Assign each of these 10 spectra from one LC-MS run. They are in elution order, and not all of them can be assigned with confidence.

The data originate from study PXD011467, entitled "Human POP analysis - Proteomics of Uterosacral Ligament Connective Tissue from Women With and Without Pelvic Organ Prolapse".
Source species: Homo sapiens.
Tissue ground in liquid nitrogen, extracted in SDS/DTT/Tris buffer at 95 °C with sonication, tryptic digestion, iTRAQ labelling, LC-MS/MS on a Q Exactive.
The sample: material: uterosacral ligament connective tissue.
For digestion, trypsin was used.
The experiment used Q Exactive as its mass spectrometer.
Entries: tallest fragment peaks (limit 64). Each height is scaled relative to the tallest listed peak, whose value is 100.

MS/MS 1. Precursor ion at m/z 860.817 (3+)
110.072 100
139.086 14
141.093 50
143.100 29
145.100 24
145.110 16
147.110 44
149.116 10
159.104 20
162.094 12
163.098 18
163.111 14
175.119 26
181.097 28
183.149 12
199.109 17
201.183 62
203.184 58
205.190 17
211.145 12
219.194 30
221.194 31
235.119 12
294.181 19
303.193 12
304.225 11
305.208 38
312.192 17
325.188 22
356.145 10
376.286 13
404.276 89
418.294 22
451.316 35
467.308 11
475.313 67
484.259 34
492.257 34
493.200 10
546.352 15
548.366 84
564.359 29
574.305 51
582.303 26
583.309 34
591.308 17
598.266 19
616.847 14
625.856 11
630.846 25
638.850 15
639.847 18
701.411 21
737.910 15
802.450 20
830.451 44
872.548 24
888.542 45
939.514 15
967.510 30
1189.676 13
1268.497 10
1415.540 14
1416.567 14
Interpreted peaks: {"y1 +K(itraq8)": 451.32, "y2 +P": 548.37, "y5 +P(ox)LN": 888.54, "y8 +TEA": 1189.68, "b1 +(itraq8)-V": 404.28, "b2 +A": 475.31, "b4 +PE": 701.41, "b5 +E": 830.45, "b6 +H": 967.51, "b6++": 484.26, "b8++ +PT": 583.31, "b9++ +L": 639.85, "b8-H2O++": 574.31, "b9-H2O++": 630.85, "b11-H2O++": 737.91, "a1": 376.29, "a6": 939.51, "internal PT-H2O": 181.10, "internal PT": 199.11, "internal HP": 235.12, "internal PTL-H2O": 294.18, "internal PTL": 312.19, "internal LNP": 325.19, "internal PEE": 356.15, "internal PEEH": 493.20, "imm. H": 110.07}
Best hit: (itraq8)-VAPEEHPTLLTEAP(ox)LNPK(itraq8) - 0.55; else (itraq8)-VAPEEHPTLLTEAPLNP(ox)K(itraq8) - 0.20
The fragments leave the site open.

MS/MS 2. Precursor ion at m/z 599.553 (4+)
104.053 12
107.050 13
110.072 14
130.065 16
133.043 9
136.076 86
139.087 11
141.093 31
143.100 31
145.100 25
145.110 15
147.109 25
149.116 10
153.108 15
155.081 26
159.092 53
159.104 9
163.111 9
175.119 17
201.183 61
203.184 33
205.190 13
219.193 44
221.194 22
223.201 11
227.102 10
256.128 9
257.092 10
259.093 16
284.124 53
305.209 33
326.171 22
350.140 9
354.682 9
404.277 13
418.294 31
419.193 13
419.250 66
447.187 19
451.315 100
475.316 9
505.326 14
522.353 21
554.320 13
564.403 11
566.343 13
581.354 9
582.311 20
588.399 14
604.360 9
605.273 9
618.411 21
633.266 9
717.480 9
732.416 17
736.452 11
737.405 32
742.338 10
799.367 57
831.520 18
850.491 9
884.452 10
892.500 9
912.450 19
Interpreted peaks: {"y1 +K(itraq8)": 451.32, "y2 +D": 566.34, "y4 +GN": 737.41, "y5 +L": 850.49, "b1 +(itraq8)-N": 419.25, "b2 +Y": 582.31, "b3 +C(cam)": 742.34, "b4 +G": 799.37, "b5 +L": 912.45, "a2": 554.32, "a5": 884.45, "internal PGE": 284.12, "internal PGEY": 447.19, "internal PGEYW": 633.27, "imm. C(cam)": 133.04, "imm. Y": 136.08, "imm. W": 159.09, "whole tag": 305.21}
Best hit: (itraq8)-NYC(cam)GLPGEYWLGNDK(itraq8) selected as M+1 - 0.99
Mods: an iTRAQ 8-plex tag on the N-terminus, carbamidomethylation on C3 and an iTRAQ 8-plex tag on K15 | Cleavages seen: 9 of 14 | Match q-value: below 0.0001 | Protein: Fibrinogen beta chain (FGB, P02675) | Location: 314-328

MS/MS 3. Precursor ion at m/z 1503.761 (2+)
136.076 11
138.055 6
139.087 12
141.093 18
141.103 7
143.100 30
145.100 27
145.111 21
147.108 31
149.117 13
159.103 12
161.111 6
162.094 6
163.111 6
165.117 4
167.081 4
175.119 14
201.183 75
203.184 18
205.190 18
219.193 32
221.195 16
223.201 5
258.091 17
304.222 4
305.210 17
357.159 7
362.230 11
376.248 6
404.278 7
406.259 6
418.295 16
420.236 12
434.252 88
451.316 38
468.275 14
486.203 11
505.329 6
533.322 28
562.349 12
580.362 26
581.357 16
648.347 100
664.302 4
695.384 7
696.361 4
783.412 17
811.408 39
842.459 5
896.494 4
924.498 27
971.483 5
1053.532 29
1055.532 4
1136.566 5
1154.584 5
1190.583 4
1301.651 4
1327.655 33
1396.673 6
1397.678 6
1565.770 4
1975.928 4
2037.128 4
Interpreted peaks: {"y1 +K(itraq8)": 451.32, "y2 +E": 580.36, "y3 +D": 695.38, "y4 +F": 842.46, "y5 +E": 971.48, "y8 +PC(cam)V": 1327.66, "b1 +(itraq8)-E": 434.25, "b2 +V": 533.32, "b3 +D": 648.35, "b4 +Y": 811.41, "b5 +L": 924.50, "b6 +E": 1053.53, "b7 +T": 1154.58, "b9 +QN": 1396.67, "y2-H2O": 562.35, "b7-H2O": 1136.57, "a1": 406.26, "a2": 505.33, "a4": 783.41, "a5": 896.49, "internal PC(cam)": 258.09, "internal PC(cam)V": 357.16, "internal PC(cam)VE": 486.20, "imm. Y": 136.08, "whole tag": 305.21, "b9 isotope": 1397.68}
Best hit: (itraq8)-EVDYLETQNPALPC(cam)VEFDEK(itraq8) selected as M+2 - 0.98
Mods: an iTRAQ 8-plex tag on the N-terminus, carbamidomethylation on C14 and an iTRAQ 8-plex tag on K20 | Cleavages seen: 14 of 19 | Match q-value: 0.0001 | Protein: Olfactomedin-like protein 3 (OLFML3, Q9NRN5) | Location: 93-112

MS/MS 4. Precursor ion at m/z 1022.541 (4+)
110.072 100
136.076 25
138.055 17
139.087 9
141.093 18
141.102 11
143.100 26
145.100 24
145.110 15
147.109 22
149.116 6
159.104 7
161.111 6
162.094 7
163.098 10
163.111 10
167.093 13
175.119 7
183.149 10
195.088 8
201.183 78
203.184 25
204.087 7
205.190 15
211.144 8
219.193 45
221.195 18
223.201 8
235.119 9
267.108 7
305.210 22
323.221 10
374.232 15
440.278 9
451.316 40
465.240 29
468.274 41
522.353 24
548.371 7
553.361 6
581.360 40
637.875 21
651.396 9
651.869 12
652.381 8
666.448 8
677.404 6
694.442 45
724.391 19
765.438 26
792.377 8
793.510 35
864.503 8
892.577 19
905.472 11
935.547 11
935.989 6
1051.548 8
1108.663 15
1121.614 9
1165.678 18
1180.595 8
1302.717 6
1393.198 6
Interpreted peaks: nothing assigned
Best hit: not identified

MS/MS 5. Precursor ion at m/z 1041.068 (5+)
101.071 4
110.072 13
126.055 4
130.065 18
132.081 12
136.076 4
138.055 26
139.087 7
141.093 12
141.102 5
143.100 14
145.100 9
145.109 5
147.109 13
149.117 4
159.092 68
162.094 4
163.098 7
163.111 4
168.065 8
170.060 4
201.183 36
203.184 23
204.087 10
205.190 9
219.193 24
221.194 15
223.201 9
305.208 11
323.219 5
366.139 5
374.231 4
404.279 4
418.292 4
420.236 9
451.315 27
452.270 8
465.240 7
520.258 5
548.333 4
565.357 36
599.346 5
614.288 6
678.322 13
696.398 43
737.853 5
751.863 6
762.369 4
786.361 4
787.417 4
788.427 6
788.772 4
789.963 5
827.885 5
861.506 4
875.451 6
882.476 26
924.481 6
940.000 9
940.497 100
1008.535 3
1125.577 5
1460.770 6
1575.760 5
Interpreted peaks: {"y1 +K(itraq8)": 451.32, "y2 +N": 565.36, "y3 +M": 696.40, "y4 +W": 882.48, "y6 +GW": 1125.58, "b2 +(itraq8)-FF": 599.35, "b5 +TSH": 924.48, "b6++ +N(deam)": 520.26, "b8++ +GM": 614.29, "b9++ +Q": 678.32, "y2-NH3": 548.33, "b11-H2O++": 786.36, "imm. Q": 101.07, "imm. H": 110.07, "imm. W": 159.09, "whole tag": 305.21}
Best hit: (itraq8)-FFTSHN(deam)GMQFSTWDNDNDK(itraq8)FEGNC(cam)AEQDGSGWWMNK(itraq8) - 0.90
Mods: an iTRAQ 8-plex tag on the N-terminus, deamidation on N6, an iTRAQ 8-plex tag on K19, carbamidomethylation on C24 and an iTRAQ 8-plex tag on K36 | Cleavages seen: 10 of 35 | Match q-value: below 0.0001 | Protein: Fibrinogen gamma chain (FGG, P02679) | Location: 329-364

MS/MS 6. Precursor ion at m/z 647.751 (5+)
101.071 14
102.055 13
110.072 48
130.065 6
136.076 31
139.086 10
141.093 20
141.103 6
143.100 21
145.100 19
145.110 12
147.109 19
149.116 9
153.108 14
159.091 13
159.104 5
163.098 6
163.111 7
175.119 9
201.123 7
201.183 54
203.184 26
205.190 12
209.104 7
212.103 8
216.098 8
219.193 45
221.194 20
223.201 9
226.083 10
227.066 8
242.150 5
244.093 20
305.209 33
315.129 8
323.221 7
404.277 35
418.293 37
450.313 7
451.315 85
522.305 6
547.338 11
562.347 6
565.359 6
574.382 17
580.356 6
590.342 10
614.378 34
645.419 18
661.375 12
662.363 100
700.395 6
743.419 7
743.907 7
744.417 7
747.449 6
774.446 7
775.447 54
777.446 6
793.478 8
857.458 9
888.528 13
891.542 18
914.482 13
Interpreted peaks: {"y1 +K(itraq8)": 451.32, "y2 +Y": 614.38, "y3 +E": 743.42, "y4 +N": 857.46, "b1 +(itraq8)-L": 418.29, "b2 +E": 547.34, "b3 +D": 662.36, "b4 +L": 775.45, "b5 +L": 888.53, "a4": 747.45, "internal QDA": 315.13, "imm. Q": 101.07, "imm. E": 102.06, "imm. Y": 136.08, "whole tag": 305.21, "y3 isotope": 744.42}
Best hit: (itraq8)-LEDLLQDAQDEK(itraq8)EQLNEYK(itraq8) selected as M+1 - 0.95
Mods: an iTRAQ 8-plex tag on the N-terminus, an iTRAQ 8-plex tag on K12 and an iTRAQ 8-plex tag on K19 | Cleavages seen: 9 of 18 | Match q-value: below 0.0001 | Protein: Plectin (PLEC, Q15149) | Location: 897-915

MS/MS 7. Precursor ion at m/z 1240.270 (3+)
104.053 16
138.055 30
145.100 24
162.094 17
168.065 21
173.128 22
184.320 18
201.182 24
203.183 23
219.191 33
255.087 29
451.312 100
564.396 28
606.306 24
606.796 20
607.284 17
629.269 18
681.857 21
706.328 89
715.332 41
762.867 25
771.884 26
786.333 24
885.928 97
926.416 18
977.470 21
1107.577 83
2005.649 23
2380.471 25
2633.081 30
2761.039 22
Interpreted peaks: {"y1 +K(itraq8)": 451.31, "y2 +L": 564.40, "y7": 1107.58, "b8++": 606.31, "b10++ +MS": 715.33, "b11++ +I": 771.88, "b13++ +LD": 885.93, "b10-H2O++": 706.33, "b11-H2O++": 762.87, "b15-NH3++": 977.47, "imm. M": 104.05}
Best hit: (itraq8)-YRGDQDATMSILDISMMTGFAPDTDDLK(itraq8) selected as M+3 - 0.90
Mods: an iTRAQ 8-plex tag on the N-terminus and an iTRAQ 8-plex tag on K28 | Cleavages seen: 7 of 27 | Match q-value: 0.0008 | Protein: Complement C3 (C3, P01024) | Location: 1392-1419

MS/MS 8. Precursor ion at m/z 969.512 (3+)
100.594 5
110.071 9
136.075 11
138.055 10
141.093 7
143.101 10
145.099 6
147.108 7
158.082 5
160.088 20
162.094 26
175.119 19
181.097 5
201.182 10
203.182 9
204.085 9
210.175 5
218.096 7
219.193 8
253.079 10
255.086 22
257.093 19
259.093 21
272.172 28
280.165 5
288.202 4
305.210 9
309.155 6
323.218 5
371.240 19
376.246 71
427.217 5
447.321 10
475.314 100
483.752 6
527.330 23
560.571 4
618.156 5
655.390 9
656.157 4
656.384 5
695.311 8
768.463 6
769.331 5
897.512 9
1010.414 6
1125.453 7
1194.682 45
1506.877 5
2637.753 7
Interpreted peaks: {"y1 +R": 175.12, "y2 +P": 272.17, "y3 +V": 371.24, "y5 +GV": 527.33, "y6 +Q": 655.39, "y7 +L": 768.46, "y11": 1194.68, "b1 +(itraq8)-A": 376.25, "b2 +V": 475.31, "b6": 897.51, "a2": 447.32, "internal PPN": 309.16, "internal DLPT": 427.22, "whole tag": 305.21}
Best hit: (itraq8)-AVPPNNSNAAEDDLPTVELQGVVPR - 0.90
Mods: an iTRAQ 8-plex tag on the N-terminus | Cleavages seen: 10 of 24 | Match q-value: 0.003 | Protein: Coagulation factor XIII A chain (F13A1, P00488) | Location: 14-38

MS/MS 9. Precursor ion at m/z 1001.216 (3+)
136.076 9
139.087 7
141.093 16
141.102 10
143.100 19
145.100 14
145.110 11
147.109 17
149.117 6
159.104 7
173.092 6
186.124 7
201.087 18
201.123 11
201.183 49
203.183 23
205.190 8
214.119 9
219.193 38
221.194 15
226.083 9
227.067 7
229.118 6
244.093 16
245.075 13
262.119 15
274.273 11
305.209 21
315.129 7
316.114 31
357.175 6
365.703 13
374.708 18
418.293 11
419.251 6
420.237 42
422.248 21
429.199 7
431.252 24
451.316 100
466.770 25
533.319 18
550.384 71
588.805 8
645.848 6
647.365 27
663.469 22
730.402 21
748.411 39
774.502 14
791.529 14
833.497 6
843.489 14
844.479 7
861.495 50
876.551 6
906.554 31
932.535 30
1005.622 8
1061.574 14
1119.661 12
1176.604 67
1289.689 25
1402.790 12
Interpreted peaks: {"y1 +K(itraq8)": 451.32, "y2 +V": 550.38, "y3 +I": 663.47, "y4 +Q": 791.53, "y5 +D": 906.55, "y6 +V": 1005.62, "y7 +N": 1119.66, "b1 +(itraq8)-D": 420.24, "b2 +L": 533.32, "b3 +N": 647.37, "b4 +T": 748.41, "b5 +L": 861.50, "b6 +A": 932.54, "b7 +E": 1061.57, "b8 +D": 1176.60, "b9 +L": 1289.69, "y4-NH3": 774.50, "b4-H2O": 730.40, "b5-H2O": 843.49, "b5-NH3": 844.48, "a5": 833.50, "internal AE-CO": 173.09, "internal NV-CO": 186.12, "internal AE": 201.09, "internal LS": 201.12, "internal NV": 214.12, "internal ED-H2O": 227.07, "internal DL": 229.12, "internal DQ": 244.09, "internal ED": 245.08, "internal FN": 262.12, "internal AED": 316.11, "internal DQI": 357.18, "internal LAED": 429.20, "whole tag": 305.21}
Best hit: (itraq8)-DLNTLAEDLLSSGTFNVDQIVK(itraq8) selected as M+1 - 0.99
Mods: an iTRAQ 8-plex tag on the N-terminus and an iTRAQ 8-plex tag on K22 | Cleavages seen: 16 of 21 | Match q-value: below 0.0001 | Protein: Spectrin alpha chain, erythrocytic 1 (SPTA1, P02549) | Location: 1665-1686

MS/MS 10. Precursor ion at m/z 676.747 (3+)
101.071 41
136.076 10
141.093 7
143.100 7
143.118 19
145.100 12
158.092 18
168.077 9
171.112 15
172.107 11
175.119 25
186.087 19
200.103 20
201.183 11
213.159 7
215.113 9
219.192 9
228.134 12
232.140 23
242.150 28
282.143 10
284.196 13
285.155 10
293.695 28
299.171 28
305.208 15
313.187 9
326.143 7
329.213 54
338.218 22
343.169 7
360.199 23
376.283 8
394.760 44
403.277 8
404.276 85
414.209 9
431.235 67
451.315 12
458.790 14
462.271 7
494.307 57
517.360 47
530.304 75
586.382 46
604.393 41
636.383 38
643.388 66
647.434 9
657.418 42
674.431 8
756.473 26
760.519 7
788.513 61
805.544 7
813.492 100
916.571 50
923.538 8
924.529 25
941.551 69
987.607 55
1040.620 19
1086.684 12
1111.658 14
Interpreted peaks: {"y1 +R": 175.12, "y2 +G": 232.14, "y3 +Q": 360.20, "y4 +A": 431.24, "y5 +V": 530.30, "y6 +L": 643.39, "y7 +L": 756.47, "y8 +G": 813.49, "y9 +Q": 941.55, "y10 +V": 1040.62, "y11 +A": 1111.66, "b1 +(itraq8)-V": 404.28, "b2 +L": 517.36, "b3 +S": 604.39, "b5 +AL": 788.51, "b6 +Q": 916.57, "b7 +A": 987.61, "b8 +V": 1086.68, "y1-NH3": 158.09, "y2-NH3": 215.11, "y3-NH3": 343.17, "y4-NH3": 414.21, "y9-NH3": 924.53, "b3-H2O": 586.38, "b4-H2O": 657.42, "a1": 376.28, "a5": 760.52, "internal AV-CO": 143.12, "internal AV": 171.11, "internal QA-CO": 172.11, "internal QG": 186.09, "internal QA": 200.10, "internal LV": 213.16, "internal VQ": 228.13, "internal LQ": 242.15, "internal GLL": 284.20, "internal VQG": 285.16, "internal QAV": 299.17, "internal ALQ": 313.19, "imm. Q": 101.07}
Best hit: (itraq8)-VLSALQAVQGLLVAQGR selected as M+1 - 0.99
Mods: an iTRAQ 8-plex tag on the N-terminus | Cleavages seen: 15 of 16 | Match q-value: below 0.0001 | Protein: Angiotensinogen (AGT, P01019) | Location: 171-187